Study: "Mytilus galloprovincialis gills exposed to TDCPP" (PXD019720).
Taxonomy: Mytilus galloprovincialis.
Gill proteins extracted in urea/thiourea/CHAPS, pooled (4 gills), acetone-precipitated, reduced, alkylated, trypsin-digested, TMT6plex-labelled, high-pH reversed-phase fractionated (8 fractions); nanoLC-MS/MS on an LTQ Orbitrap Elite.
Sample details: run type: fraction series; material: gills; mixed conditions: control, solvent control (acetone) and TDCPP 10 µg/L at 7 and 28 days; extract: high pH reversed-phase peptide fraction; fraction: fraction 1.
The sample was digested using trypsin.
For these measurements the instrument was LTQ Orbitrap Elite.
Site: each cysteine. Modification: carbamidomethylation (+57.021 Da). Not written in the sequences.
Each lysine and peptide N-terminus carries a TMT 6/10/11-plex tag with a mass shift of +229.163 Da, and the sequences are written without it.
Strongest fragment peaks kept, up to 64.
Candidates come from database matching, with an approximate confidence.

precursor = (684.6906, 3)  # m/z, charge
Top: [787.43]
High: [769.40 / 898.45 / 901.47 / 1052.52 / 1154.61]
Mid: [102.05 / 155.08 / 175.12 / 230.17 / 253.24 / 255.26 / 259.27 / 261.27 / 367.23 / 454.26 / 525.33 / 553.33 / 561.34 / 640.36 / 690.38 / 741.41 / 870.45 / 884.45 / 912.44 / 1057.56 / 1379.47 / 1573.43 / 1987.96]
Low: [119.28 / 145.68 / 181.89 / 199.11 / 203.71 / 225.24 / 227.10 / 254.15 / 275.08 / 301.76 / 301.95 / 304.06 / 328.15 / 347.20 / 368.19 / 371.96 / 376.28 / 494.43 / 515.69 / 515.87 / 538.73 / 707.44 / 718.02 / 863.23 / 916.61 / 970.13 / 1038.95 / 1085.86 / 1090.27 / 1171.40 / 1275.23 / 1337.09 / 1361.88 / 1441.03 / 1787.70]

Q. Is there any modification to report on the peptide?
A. No, there is none to report.

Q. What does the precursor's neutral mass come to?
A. The value is 2051.050 Da, the product of (m/z − 1.00728) and 3.

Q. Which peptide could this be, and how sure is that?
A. HSVSEEPGVNPETIATR
Confidence in the match: very high
Runners-up: none in contention

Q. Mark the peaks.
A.
mz,ion
175.12,y1
347.20,y3
561.34,y5
690.38,y6
787.43,y7
901.47,y8
1057.56,y10
1154.61,y11
367.23,b1
454.26,b2
553.33,b3
640.36,b4
769.40,b5
898.45,b6
1052.52,b8
884.45,y8-NH3
525.33,a3
741.41,a5
870.45,a6
155.08,int. PG
199.11,int. EP-CO
227.10,int. EP
254.15,int. PGV
328.15,int. PET
368.19,int. PGVN
102.05,imm(E)
230.17,cleaved tag

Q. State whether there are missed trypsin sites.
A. None.

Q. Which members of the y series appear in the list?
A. y1, y3, y5, y6, y7, y8, y10 and y11.

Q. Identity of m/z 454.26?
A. The identity of the m/z 454.26 peak is b2: the first 2 residues (HS), charge 1+.

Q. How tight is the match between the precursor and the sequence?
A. The expected m/z is 684.6902, making the error +0.6 ppm.